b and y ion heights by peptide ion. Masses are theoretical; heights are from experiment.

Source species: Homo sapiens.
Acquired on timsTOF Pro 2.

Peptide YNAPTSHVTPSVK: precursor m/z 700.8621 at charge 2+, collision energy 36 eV
278.114	49	b2
333.213	19	y3
349.151	49	b3
430.266	93	y4
531.314	71	y5
630.382	25	y6
767.441	23	y7
771.342	10	b7
854.473	68	y8
870.410	42	b8
955.521	42	y9
971.458	45	b9
1052.573	100	y10
1068.511	22	b10
1123.611	12	y11
1155.543	9	b11
1237.654	9	y12
1254.611	26	b12

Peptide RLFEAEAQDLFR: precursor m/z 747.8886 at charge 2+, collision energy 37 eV
435.271	55	y3
546.303	30	b4
617.341	66	b5
749.394	100	y6
817.420	10	b7
878.437	33	y7
949.474	11	y8
1060.506	77	b9
1173.590	51	b10
1320.658	23	b11

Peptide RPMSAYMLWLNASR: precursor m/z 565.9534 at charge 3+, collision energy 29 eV
373.701	64	y6++
447.231	43	y4
543.271	14	b5
560.315	66	y5
706.334	100	b6
746.394	10	y6
837.375	57	b7
859.478	22	y7
950.459	63	b8
990.519	22	y8
1136.538	39	b9

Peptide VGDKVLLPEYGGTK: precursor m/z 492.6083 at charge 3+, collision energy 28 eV
305.182	27	y3
362.203	53	y4
376.185	66	y7++
400.219	40	b4
499.287	23	b5
525.267	100	y5
612.372	39	b6
654.309	22	y6
725.456	27	b7
751.362	42	y7
977.530	22	y9

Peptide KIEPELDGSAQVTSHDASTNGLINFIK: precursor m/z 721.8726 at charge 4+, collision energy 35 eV
260.197	36	y2
299.166	29	b5++
317.700	36	y5++
371.229	86	b3
407.265	73	y3
441.732	25	b8++
459.774	12	y8++
468.282	28	b4
485.248	7	b9++
520.767	51	b10++
521.308	100	y4
584.796	21	b11++
597.324	58	b5
634.392	37	y5
710.408	31	b6
715.375	6	y13++
747.476	30	y6
758.891	26	y14++
804.498	82	y7
809.415	13	y15++
825.435	33	b7
854.413	12	b16++
858.949	18	y16++
882.457	25	b8
889.931	14	b17++
918.541	24	y8
922.979	22	y17++
933.447	31	b18++
958.497	19	y18++
969.489	25	b9
983.971	23	b19++
1002.013	34	y19++
1019.588	39	y9
1030.524	21	y20++
1040.526	17	b10
1040.993	27	b20++
1069.503	16	b21++
1088.037	23	y21++
1106.620	24	y10
1126.046	31	b22++
1168.584	41	b11
1177.658	8	y11
1292.684	33	y12
1429.743	6	y13
1516.775	6	y14

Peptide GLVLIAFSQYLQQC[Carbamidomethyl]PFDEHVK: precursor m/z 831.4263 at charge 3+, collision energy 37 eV
270.181	100	b3
383.240	60	y3
383.265	62	b4
436.219	48	y7++
496.349	32	b5
512.283	46	y4
516.234	31	y8++
567.386	38	b6
580.264	31	y9++
627.310	15	y5
644.293	15	y10++
714.455	25	b7
774.378	19	y6
782.367	38	y12++
801.487	32	b8
846.396	62	y13++
871.431	7	y7
889.912	9	y14++
963.446	21	y15++
998.965	39	y16++
1031.462	7	y8
1055.507	77	y17++
1112.049	49	y18++
1159.520	54	y9
1161.583	18	y19++
1287.579	32	y10
1333.751	7	b12
1400.663	40	y11
1563.726	7	y12

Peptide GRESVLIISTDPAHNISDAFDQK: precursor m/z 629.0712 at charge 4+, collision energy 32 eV
275.171	32	y2
343.172	8	b3
390.198	37	y3
529.273	100	b5
537.267	14	y4
587.778	84	y10++
608.304	29	y5
642.357	54	b6
670.364	55	b13++
671.823	9	y12++
723.331	7	y6
729.336	12	y13++
738.894	42	b14++
755.441	73	b7
779.860	47	y14++
810.363	7	y7
823.376	30	y15++
868.525	24	b8
879.918	17	y16++
955.557	27	b9
1245.586	41	y11
1342.639	15	y12

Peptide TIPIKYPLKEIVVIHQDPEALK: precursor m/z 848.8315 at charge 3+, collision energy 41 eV
469.241	82	y8++
525.783	36	y9++
553.371	33	b5
557.329	100	y5
575.317	31	y10++
592.358	39	b10++
648.900	39	b11++
672.356	37	y6
716.434	36	b6
800.415	8	y7
915.030	20	y16++
937.474	44	y8
994.583	17	b17++
996.562	9	y17++
1060.609	33	y18++
1149.626	37	y10
1165.678	20	y20++

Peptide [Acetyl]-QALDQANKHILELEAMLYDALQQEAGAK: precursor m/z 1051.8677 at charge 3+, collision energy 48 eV
242.114	55	b2
475.251	91	y5
823.431	32	b14++
1053.543	16	y19++
1276.147	100	b22++
1278.660	61	y23++

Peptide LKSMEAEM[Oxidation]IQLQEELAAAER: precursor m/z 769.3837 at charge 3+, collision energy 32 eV
242.186	9	b2
295.154	27	b5++
304.162	11	y2
375.199	60	y3
446.236	100	y4
468.712	56	b8++
508.754	35	y9++
517.273	75	y5
525.254	44	b9++
565.296	61	y10++
589.283	57	b10++
589.301	31	b5
629.325	20	y11++
630.357	80	y6
645.825	61	b11++
709.855	26	b12++
759.385	52	y13++
759.400	33	y7
774.376	73	b13++
789.381	19	b7
838.897	53	b14++
888.442	48	y8
930.958	30	b16++
936.417	8	b8
966.476	38	b17++
1016.501	77	y9
1032.982	9	y18++
1049.501	24	b9
1066.516	33	b19++
1129.585	55	y10
1177.559	56	b10
1257.643	41	y11
1290.643	7	b11
1418.702	21	b12

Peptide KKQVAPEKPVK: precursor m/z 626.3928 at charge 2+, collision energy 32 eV
343.234	44	y3
385.256	31	b3
471.329	46	y4
484.324	22	b4
555.361	23	b5
697.424	100	y6
768.461	25	y7
867.530	6	y8
909.552	17	b8
995.588	23	y9
1105.673	22	b10
1123.683	18	y10

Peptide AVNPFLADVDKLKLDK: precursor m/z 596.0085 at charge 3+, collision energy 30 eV
285.156	90	b3
375.224	51	y3
503.319	46	y4
537.314	53	y9++
572.832	93	y10++
616.403	19	y5
629.374	17	y11++
642.353	41	b12++
642.361	37	b6
702.909	42	y12++
744.498	98	y6
751.435	97	y13++
828.425	76	b8
859.525	36	y7
927.493	39	b9
958.593	19	y8
1073.620	58	y9
1144.657	20	y10
1257.741	100	y11